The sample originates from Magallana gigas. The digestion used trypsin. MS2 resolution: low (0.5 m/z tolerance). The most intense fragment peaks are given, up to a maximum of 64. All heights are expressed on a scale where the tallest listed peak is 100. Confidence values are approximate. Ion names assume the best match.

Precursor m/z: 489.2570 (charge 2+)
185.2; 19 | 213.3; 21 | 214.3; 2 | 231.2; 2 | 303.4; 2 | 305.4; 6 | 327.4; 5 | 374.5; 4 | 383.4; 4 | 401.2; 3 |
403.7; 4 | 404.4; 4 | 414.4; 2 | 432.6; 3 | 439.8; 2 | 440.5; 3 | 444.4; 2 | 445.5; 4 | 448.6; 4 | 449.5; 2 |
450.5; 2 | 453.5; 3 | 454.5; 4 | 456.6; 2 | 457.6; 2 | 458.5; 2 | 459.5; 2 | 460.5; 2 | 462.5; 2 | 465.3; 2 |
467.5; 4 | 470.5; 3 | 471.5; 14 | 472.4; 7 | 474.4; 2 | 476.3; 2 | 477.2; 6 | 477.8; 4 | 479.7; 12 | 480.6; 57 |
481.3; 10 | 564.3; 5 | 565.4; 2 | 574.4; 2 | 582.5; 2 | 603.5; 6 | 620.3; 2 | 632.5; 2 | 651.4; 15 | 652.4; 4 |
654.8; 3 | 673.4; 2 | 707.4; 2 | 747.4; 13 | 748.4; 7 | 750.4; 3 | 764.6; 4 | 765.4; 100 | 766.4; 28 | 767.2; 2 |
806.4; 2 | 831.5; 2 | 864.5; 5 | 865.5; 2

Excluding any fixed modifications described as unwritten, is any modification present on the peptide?
Yes - carbamidomethylation on C5.

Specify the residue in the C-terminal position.
Lysine [K].

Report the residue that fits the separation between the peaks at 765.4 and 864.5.
Between the peaks lies a gap of 99.1, matching valine (V), for which the residue mass is 99.1.

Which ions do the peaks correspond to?
305.4 (y3), 404.4 (y4), 564.3 (y5), 651.4 (y6), 765.4 (y7), 864.5 (y8), 213.3 (b2), 327.4 (b3), 673.4 (b6), 231.2 (y2-NH3), 747.4 (y7-H2O), 185.2 (a2), 480.6 (prec-H2O 2+), 565.4 (y5 13C), 652.4 (y6 13C), 766.4 (y7 13C), 865.5 (y8 13C)

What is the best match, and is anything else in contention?
IVNSC[+57.0215]VGTK - 99%

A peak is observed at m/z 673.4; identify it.
m/z 673.4 corresponds to b6, i.e. the first 6 residues (IVNSCV), charge 1+.